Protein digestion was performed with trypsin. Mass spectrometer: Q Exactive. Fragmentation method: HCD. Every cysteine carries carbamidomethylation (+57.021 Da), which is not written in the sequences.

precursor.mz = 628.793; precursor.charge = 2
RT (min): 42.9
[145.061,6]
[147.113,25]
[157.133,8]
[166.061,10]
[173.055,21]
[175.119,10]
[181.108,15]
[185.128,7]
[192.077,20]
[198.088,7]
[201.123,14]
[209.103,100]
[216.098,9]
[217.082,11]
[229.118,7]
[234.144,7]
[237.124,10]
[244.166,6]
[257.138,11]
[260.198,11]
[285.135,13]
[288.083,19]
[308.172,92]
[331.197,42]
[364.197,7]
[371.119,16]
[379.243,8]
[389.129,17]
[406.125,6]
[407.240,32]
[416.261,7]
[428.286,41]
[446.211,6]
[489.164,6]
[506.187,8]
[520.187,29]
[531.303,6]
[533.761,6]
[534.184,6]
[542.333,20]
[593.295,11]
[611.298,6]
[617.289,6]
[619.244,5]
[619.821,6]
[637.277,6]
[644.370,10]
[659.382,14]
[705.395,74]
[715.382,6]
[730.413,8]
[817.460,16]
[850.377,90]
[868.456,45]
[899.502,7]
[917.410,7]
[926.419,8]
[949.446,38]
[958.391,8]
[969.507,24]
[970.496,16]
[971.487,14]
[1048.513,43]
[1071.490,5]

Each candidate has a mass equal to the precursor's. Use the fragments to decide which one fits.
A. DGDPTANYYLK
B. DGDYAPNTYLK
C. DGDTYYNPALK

Selected: C, DGDTYYNPALK.

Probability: 0.99
Identified fragments:
705.395  y6
868.456  y7
428.286  y4
147.113  y1
969.507  y8
173.055  b2
542.333  y5
288.083  b3
389.129  b4
371.119  b4-H2O
260.198  y2
145.061  a2
534.184  b5-H2O
533.761  y9-H2O^2+